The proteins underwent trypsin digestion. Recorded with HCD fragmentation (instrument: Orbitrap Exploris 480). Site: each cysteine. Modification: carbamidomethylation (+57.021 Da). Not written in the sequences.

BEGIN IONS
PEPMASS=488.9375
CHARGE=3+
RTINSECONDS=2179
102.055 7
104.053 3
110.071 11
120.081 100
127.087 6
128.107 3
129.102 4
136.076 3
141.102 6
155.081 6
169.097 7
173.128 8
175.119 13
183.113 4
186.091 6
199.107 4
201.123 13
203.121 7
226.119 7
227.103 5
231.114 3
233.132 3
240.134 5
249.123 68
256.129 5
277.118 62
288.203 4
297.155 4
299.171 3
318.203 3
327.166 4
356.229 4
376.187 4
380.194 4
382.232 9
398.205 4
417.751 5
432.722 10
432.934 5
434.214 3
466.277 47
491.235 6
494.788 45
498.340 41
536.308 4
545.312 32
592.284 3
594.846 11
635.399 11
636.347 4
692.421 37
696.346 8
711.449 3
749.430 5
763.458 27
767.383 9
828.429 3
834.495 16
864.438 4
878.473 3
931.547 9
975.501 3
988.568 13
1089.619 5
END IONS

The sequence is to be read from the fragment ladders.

Precursor: m/z 488.9375; charge: 3+; neutral mass: 1463.791 Da.

y ladder (C-terminus first), start = water + proton (19.018):
y1 175.119: +156.101 = R
y2 288.203: +113.084 = L/I
y4 498.340: +210.137 = a gap that could be L/I + P
y5 635.399: +137.059 = H
y6 692.421: +57.022 = G
y7 763.458: +71.037 = A
y8 834.495: +71.037 = A
y9 931.547: +97.052 = P
y10 988.568: +57.021 = G
y11 1089.619: +101.051 = T
Difference between MH+ and the last y ion: 375.18 = a gap (residues unknown)

b series, read from the N-terminus, beginning at a proton (1.007):
b2 277.118: +276.111 = a gap that could be E + F
b3 376.187: +99.069 = V

From these steps alone: <gap 276.111>VTGPAAGH<gap 210.137>LR. L = Leu or Ile.

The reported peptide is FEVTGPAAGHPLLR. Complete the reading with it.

The gap of 276.111 is FE, calculated 276.111.
The gap of 210.137 is PL, calculated 210.137.
Whole peptide: calculated 1463.788 Da, measured 1463.791.

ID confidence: very high
Fragment assignments: {"F immonium": 120.081, "a(2)": 249.123, "b(2)": 277.118, "y(9)++": 466.277, "y(10)++": 494.788, "y(4)": 498.340, "y(6)": 692.421, "y(11)++": 545.312, "y(7)": 763.458, "y(8)": 834.495, "y(1)": 175.119, "int VT": 201.123, "y(10)": 988.568, "y(5)": 635.399, "y(12)++": 594.846, "H immonium": 110.071, "y(9)": 931.547, "y(7)++": 382.232, "int VT-CO": 173.128, "int PA": 169.097, "E immonium": 102.055, "int GPA": 226.119, "int GP": 155.081, "int GP-CO": 127.087, "int PA-CO": 141.102, "y(8)++": 417.751, "int TGP": 256.129, "int PAA": 240.134, "y(11)": 1089.619, "int VT-H2O": 183.113, "y(11)-H2O++": 536.308, "int TGPA": 327.166, "int GPAA": 297.155, "y(2)": 288.203, "b(3)": 376.187, "y(5)++": 318.203, "int PAAGH": 434.214}